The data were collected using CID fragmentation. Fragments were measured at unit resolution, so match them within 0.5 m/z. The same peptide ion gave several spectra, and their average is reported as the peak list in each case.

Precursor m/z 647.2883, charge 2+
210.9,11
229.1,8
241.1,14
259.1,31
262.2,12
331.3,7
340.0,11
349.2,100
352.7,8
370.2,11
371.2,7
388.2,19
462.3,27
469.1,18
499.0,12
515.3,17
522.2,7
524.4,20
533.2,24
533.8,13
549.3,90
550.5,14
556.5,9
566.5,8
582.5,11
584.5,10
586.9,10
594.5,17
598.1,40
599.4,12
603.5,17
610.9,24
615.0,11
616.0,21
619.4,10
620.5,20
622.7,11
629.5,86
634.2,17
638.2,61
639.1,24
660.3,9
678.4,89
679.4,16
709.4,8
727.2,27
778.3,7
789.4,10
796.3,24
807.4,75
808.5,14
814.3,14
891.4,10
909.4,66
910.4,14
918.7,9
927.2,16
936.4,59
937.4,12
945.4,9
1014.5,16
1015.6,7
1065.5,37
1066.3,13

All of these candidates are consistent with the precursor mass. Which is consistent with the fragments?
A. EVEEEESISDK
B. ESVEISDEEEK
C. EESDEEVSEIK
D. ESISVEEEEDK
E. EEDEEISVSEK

A fits best.

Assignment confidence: near certain
Peak identities: 229.1 b2, 262.2 y2, 349.2 y3, 462.3 y4, 549.3 y5, 638.2 prec-18^2+, 660.3 y6-18, 678.4 y6, 679.4 y6 isotope, 789.4 y7-18, 807.4 y7, 808.5 y7 isotope, 814.3 b7-18, 936.4 y8, 937.4 y8 isotope, 945.4 b8, 1014.5 b9-18, 1015.6 b9-18 isotope, 1065.5 y9, 1066.3 y9 isotope